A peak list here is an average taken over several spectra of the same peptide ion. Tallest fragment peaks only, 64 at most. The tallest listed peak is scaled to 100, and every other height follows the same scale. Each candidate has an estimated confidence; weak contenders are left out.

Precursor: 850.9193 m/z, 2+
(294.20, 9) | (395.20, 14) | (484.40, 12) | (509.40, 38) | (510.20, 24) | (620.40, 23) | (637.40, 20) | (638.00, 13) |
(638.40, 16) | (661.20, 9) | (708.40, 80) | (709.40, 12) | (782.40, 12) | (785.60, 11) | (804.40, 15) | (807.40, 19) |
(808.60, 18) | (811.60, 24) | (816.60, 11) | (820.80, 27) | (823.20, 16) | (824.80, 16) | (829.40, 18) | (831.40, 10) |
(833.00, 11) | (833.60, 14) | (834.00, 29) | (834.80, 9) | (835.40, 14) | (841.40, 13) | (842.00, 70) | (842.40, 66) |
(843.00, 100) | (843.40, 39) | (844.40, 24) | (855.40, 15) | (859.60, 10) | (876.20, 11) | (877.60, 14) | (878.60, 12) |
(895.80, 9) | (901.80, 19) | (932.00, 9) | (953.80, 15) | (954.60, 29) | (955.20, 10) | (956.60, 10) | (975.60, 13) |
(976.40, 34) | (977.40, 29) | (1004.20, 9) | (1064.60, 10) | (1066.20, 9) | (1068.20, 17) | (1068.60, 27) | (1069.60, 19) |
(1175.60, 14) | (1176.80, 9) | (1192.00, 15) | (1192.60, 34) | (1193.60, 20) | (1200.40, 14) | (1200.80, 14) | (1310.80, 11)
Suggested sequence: SLETAMNFVAQNTFK
Estimated probability: 0.99
Could also be: n/a
Modified residues: none
Monoisotopic mass: 1699.8240 Da
Matched intensity: 32%
Order not fixed by the main ion series: S1-M6, F8-V9, F14-K15
Ions assigned: 294.20 [y(2)], 395.20 [y(3)], 509.40 [y(4)], 637.40 [y(5)], 708.40 [y(6)], 709.40 [y(6) isotope], 807.40 [y(7) or y(14)²⁺], 842.00 [precursor-H2O²⁺], 954.60 [y(8)], 1064.60 [b(10)], 1068.60 [y(9)], 1069.60 [y(9) isotope], 1175.60 [b(11)-NH3], 1192.60 [b(11)], 1193.60 [b(11) isotope]

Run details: The sample material stems from Danio rerio. Note that fragmentation was by CID. The fragment scans are low resolution (about ±0.5 m/z).